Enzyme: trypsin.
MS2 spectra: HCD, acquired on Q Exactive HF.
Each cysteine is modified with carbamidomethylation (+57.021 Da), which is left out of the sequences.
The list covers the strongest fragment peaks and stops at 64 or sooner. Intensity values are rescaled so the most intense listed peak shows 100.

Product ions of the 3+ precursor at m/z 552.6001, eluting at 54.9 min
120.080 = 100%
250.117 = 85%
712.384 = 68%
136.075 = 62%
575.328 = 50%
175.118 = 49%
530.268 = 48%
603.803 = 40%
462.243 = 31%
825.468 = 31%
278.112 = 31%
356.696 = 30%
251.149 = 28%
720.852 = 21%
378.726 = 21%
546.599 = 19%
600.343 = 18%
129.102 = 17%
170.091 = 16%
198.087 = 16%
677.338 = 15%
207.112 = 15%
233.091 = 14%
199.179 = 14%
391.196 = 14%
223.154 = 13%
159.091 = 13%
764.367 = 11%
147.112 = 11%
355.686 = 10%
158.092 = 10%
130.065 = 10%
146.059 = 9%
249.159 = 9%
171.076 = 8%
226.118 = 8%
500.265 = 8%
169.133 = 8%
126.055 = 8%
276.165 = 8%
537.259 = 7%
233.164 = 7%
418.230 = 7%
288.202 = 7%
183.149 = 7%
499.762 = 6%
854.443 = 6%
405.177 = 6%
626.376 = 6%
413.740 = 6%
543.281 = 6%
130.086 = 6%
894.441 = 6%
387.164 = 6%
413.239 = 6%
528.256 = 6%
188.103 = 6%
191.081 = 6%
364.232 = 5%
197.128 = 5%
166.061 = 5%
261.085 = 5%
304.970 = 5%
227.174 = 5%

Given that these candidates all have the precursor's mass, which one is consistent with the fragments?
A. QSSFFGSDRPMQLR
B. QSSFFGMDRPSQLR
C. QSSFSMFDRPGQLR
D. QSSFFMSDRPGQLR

B, which is QSSFFGMDRPSQLR.

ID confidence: confident
Annotation: 175.12 y1; 288.20 y2; 600.34 y5; 378.73 y6^2; 530.27 y9^2; 603.80 y10^2; 677.34 y11^2; 720.85 y12^2; 764.37 y13^2; 158.09 y1-NH3; 854.44 y7-NH3; 198.09 b2-H2O; 188.10 a2; 546.60 precursor-H2O^3; 120.08 imm F
Likely also present: NYLHLWTR (2+, m/z 551.79): 276.17 y2; 278.11 b2; 391.20 b3; 462.24 y3; 528.26 b4; 575.33 y4; 712.38 y5; 825.47 y6